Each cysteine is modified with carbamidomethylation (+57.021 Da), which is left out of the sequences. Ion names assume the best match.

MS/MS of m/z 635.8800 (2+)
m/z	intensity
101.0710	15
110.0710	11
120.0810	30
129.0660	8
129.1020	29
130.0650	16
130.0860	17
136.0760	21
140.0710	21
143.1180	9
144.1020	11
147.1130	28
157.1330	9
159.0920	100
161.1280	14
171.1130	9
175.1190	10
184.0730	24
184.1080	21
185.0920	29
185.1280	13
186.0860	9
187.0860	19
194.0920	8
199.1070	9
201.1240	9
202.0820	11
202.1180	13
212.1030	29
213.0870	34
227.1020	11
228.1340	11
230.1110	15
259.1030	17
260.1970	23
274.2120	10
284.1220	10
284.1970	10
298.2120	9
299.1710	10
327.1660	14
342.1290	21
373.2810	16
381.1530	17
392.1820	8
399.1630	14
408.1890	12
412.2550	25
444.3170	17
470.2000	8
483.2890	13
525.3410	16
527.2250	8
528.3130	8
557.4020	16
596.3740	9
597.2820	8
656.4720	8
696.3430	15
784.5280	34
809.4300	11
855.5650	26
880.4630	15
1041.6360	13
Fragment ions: 147.1130 -> y(1) | 260.1970 -> y(2) | 373.2810 -> y(3) | 444.3170 -> y(4) | 557.4020 -> y(5) | 656.4720 -> y(6) | 784.5280 -> y(8) | 855.5650 -> y(9) | 1041.6360 -> y(10) | 230.1110 -> b(2) | 129.1020 -> y(1)-H2O | 130.0860 -> y(1)-NH3 | 212.1030 -> b(2)-H2O | 213.0870 -> b(2)-NH3 | 399.1630 -> b(3)-NH3 | 470.2000 -> b(4)-NH3 | 527.2250 -> b(5)-NH3 | 597.2820 -> b(6)-H2O | 696.3430 -> b(7)-H2O | 809.4300 -> b(8)-H2O | 880.4630 -> b(9)-H2O | 101.0710 -> a(1) | 202.1180 -> a(2) | 129.0660 -> internal AG | 143.1180 -> internal AV-CO | 157.1330 -> internal LA-CO | 171.1130 -> internal AV | 185.1280 -> internal LA | 228.1340 -> internal GAV | 284.1970 -> internal AVL | 298.2120 -> internal LAL | 299.1710 -> internal AGAV | 159.0920 -> Imm-W
Suggested sequence: QTWAGAVLALLK
Match probability: 99%
PTMs: none
Molecular formula: C60H99N15O15
Backbone bonds with an ion: 9 of 11
Protein match: MFS maltose permease (NCU00562, Q7SF87)
Neutral mass: 1269.745 Da

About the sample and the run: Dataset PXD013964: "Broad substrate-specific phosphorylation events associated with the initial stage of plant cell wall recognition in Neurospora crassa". Taxonomy: Neurospora crassa. Protein digestion was performed with trypsin. The mass spectrometer was Q Exactive.